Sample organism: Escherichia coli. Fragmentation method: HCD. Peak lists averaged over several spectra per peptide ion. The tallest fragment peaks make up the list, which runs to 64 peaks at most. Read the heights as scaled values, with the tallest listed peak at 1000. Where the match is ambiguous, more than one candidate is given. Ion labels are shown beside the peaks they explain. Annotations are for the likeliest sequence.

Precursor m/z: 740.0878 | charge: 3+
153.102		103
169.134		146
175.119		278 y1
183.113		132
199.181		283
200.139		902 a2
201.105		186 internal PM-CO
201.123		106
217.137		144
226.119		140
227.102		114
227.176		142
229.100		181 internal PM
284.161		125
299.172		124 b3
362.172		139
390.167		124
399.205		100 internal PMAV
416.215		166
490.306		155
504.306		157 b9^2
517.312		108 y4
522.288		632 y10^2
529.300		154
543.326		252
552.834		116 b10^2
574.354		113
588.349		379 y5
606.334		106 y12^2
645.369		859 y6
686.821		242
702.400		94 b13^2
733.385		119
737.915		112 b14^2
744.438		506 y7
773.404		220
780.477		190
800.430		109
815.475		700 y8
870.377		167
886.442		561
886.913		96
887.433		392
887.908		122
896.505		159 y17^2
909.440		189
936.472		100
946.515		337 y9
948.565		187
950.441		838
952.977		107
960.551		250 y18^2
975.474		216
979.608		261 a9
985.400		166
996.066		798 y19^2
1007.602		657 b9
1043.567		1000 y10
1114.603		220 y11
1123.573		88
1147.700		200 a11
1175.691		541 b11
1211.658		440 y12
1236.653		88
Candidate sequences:
1. NIAKDRLPVPAPMAVGAIQTR, firm
Modifications: none; Chemical formula: C97H168N30O27S; Share of listed intensity explained: 61%; Cleavages seen: 13 of 20; From protein: Glutamate synthase [NADPH] large chain (gltB, P09831); Protein's organism: Escherichia coli